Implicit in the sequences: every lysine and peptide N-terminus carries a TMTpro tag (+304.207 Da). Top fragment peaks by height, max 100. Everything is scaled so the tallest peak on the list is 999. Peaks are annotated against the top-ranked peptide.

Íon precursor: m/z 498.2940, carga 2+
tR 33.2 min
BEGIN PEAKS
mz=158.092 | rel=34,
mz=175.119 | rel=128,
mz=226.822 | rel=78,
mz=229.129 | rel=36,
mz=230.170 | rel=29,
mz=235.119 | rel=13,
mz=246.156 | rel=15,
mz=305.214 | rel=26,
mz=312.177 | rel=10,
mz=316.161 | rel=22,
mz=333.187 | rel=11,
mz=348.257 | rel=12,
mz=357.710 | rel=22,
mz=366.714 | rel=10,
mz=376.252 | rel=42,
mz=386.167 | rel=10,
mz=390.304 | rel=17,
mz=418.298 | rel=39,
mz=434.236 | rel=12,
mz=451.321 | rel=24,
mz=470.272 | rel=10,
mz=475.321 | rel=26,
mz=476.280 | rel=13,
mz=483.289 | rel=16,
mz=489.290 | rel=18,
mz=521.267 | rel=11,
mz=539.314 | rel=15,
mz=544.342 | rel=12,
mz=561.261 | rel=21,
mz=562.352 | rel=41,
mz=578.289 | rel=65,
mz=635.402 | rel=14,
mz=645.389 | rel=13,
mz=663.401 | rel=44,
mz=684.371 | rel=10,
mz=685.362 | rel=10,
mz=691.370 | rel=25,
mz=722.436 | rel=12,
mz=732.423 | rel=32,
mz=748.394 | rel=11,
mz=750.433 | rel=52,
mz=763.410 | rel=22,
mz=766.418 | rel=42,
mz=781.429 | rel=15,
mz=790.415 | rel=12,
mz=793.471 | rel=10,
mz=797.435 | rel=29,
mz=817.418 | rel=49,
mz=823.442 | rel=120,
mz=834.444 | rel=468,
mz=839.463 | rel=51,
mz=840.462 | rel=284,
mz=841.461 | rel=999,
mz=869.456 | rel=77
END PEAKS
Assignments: y1 (175.12), y6 (578.29), b5 (750.43), b4 (663.40), b3 (562.35), b1 (418.30), y2-NH3 (229.13), y1-NH3 (158.09), b5-H2O (732.42), tag ion (305.21), b2 (475.32), y3-NH3 (316.16), y6-NH3 (561.26), precursor-H2O(2+) (489.29), a1 (390.30), y2 (246.16), a4 (635.40), b4-H2O (645.39), y4 (434.24), b3-H2O (544.34), a5 (722.44), y3 (333.19), y5 (521.27)
Putative IDs:
- LGSTSAR (99%)
PTMs: only the fixed ones
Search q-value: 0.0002
Precursor neutral mass: 994.573 Da
Residues whose order the peaks leave open: none

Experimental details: The proteins underwent trypsin digestion. Acquired on Orbitrap Fusion Lumos.